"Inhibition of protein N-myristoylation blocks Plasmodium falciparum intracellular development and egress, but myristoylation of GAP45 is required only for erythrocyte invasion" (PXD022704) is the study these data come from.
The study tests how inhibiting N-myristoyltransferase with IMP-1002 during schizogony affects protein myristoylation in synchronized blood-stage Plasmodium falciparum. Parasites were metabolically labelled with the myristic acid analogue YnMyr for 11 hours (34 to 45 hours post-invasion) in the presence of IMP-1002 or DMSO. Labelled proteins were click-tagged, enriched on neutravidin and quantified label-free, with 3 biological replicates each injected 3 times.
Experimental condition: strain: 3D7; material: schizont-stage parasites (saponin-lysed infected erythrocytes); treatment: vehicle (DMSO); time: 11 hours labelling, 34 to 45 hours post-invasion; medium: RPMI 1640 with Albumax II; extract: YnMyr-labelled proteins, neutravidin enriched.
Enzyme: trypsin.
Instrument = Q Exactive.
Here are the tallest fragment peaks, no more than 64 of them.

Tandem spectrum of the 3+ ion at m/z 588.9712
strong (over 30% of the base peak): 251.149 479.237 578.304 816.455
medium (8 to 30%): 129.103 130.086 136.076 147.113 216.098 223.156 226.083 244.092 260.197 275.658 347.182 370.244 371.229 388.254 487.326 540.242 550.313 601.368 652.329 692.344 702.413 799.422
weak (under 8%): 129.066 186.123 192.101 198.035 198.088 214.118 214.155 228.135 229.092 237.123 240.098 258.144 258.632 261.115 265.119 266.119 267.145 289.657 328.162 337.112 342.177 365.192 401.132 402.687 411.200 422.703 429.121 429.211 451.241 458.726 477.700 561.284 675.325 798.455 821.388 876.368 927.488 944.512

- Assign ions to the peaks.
  129.103: y1-H2O | 130.086: y1-NH3 | 147.113: y1 | 186.123: internal NV-CO | 198.088: internal NT-H2O | 214.118: internal NV | 216.098: internal NT | 223.156: a2 | 226.083: internal NE-H2O | 228.135: internal IN | 229.092: internal NN | 244.092: internal NE | 251.149: b2 | 260.197: y2 | 289.657: b5^2+ | 328.162: internal NNV | 342.177: internal INN | 347.182: b3-H2O | 365.192: b3 | 370.244: y3-H2O | 371.229: y3-NH3 | 388.254: y3 | 402.687: b7-NH3^2+ | 411.200: b7^2+ | 429.211: internal NTNV | 451.241: a4 | 479.237: b4 | 487.326: y4 | 550.313: a5 | 561.284: b5-NH3 | 578.304: b5 | 601.368: y5 | 675.325: b6-NH3 | 692.344: b6 | 702.413: y6 | 798.455: y7-H2O | 799.422: y7-NH3 | 816.455: y7 | 821.388: b7 | 927.488: y8-NH3 | 944.512: y8

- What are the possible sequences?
  1) HINNVNEQNTNVQIK | 99%